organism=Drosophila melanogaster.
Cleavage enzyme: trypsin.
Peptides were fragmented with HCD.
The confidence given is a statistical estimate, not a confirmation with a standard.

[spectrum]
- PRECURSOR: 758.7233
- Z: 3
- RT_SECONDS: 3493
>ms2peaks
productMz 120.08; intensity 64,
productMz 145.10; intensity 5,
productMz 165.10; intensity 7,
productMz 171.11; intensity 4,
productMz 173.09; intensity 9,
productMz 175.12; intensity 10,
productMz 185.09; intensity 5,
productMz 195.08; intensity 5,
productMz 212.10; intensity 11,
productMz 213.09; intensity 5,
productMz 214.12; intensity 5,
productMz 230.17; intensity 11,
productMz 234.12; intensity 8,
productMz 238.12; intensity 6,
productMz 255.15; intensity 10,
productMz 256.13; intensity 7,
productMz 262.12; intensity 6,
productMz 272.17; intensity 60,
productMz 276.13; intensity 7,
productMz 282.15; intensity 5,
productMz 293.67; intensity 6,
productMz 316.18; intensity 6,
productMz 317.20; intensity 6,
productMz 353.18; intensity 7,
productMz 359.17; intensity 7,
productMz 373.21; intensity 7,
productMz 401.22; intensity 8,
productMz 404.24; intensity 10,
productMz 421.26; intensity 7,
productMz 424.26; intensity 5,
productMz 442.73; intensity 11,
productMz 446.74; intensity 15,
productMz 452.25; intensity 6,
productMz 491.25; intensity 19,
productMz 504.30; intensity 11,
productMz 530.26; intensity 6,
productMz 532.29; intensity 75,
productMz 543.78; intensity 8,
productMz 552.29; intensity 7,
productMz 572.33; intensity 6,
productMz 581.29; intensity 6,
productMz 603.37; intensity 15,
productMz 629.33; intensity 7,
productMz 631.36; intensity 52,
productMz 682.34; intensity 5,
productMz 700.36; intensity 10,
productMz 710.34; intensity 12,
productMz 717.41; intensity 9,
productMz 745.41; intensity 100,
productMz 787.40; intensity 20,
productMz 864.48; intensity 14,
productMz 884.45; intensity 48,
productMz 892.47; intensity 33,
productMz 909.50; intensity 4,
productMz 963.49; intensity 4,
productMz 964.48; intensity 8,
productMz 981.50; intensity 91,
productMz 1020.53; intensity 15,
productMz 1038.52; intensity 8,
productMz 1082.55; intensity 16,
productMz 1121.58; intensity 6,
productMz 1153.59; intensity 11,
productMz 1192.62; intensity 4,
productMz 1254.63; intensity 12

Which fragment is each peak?
120.08 imm(F)
145.10 int. TA-CO
171.11 int. AV
173.09 int. TA
175.12 y1
185.09 int. PS
214.12 int. VN
230.17 intact tag
234.12 int. NF-CO
238.12 int. PSA-H2O
255.15 y2-NH3
256.13 int. PSA
262.12 int. NF
272.17 y2
276.13 int. FQ
282.15 int. PPS
317.20 b1
353.18 int. PPSA
401.22 y3
404.24 b2
442.73 y8^2
452.25 int. PPSAV
491.25 y9^2
504.30 a3
530.26 y4
532.29 b3
581.29 int. PPSAVE
603.37 a4
629.33 y5
631.36 b4
700.36 y6
717.41 a5
745.41 b5
787.40 y7
864.48 a6
884.45 y8
892.47 b6
963.49 y9-H2O
964.48 y9-NH3
981.50 y9
1020.53 b7
1082.55 y10
1121.58 b8
1153.59 y11
1192.62 b9
1254.63 y12

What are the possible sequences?
(+229.16)-SSQVNFQTATPPSAVEEPR
Reliability: 99%
Other possibilities: n/a

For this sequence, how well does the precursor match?
Calc. m/z 758.7236, error -0.4 ppm.

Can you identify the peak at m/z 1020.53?
The peak at m/z 1020.53 is b7: the first 7 residues (SSQVNFQ), charge 1+.

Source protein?
Probable methylcrotonoyl-CoA carboxylase beta chain, mitochondrial (Mccc2, Q9V9A7), residues 308 to 326.